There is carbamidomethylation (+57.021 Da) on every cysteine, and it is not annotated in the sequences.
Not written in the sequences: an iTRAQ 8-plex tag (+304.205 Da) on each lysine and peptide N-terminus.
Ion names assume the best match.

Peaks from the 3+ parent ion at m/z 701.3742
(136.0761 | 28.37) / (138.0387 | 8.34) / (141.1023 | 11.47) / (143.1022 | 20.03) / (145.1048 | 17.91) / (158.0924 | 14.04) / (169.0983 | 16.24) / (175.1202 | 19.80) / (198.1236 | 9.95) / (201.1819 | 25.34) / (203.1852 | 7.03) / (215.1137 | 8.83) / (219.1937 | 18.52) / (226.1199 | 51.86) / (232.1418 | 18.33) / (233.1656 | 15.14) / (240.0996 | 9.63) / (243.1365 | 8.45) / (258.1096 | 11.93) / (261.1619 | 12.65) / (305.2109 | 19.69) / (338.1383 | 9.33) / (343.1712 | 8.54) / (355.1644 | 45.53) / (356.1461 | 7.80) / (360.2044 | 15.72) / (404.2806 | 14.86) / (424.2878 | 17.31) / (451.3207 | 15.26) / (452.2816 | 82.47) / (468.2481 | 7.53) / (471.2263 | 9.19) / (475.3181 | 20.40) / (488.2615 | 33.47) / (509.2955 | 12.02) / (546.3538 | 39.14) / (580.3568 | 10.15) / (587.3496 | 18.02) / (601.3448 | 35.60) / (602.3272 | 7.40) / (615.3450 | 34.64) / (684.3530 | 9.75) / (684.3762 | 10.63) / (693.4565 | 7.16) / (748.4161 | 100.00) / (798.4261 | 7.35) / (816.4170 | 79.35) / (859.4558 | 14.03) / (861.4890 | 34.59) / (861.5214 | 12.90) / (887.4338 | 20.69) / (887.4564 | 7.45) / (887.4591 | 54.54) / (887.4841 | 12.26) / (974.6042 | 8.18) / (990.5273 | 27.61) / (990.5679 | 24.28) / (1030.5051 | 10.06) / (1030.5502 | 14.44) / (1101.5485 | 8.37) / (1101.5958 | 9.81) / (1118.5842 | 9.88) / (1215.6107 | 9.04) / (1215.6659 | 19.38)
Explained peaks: {"y1 +R": 175.1202, "y2 +G": 232.1418, "y3 +Q": 360.2044, "y4 +Q": 488.2615, "y5 +I": 601.3448, "y6 +F": 748.4161, "y7 +I": 861.4890, "y8 +E": 990.5273, "y9 +Q": 1118.5842, "y10 +P": 1215.6659, "b1 +F": 452.2816, "b2 +Y": 615.3450, "b4 +SN": 816.4170, "b5 +A": 887.4564, "y1-NH3": 158.0924, "y2-NH3": 215.1137, "y3-NH3": 343.1712, "y4-NH3": 471.2263, "y9-NH3": 1101.5485, "b3-H2O": 684.3762, "a1": 424.2878, "a2": 587.3496, "int(AP-CO)": 141.1023, "int(AP)": 169.0983, "int(PQ-CO)": 198.1236, "int(PQ)": 226.1199, "int(IF-CO)": 233.1656, "int(QE-H2O)": 240.0996, "int(EI)": 243.1365, "int(QE)": 258.1096, "int(IF)": 261.1619, "int(PQE)": 355.1644, "int(PQEI)": 468.2481, "imm Y": 136.0761, "intact tag": 305.2109}
Ranking:
- FYSNAPQEIFIQQGR - 99%
Precursor error: +5.1 ppm; Matched intensity: 66%; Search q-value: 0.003; Specificity: one end was not made by the enzyme; Order taken from the database: S3-N4

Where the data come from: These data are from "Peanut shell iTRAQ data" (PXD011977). Biological source: Arachis hypogaea. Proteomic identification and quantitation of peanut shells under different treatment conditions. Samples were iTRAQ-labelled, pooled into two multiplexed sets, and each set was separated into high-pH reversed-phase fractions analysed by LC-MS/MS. Conditions of this sample: run type: fraction series; material: shell; extract: high-pH reversed-phase peptide fraction; itraq channels: mixed treatment conditions. Cleaved with trypsin. Instrument used: TripleTOF 5600.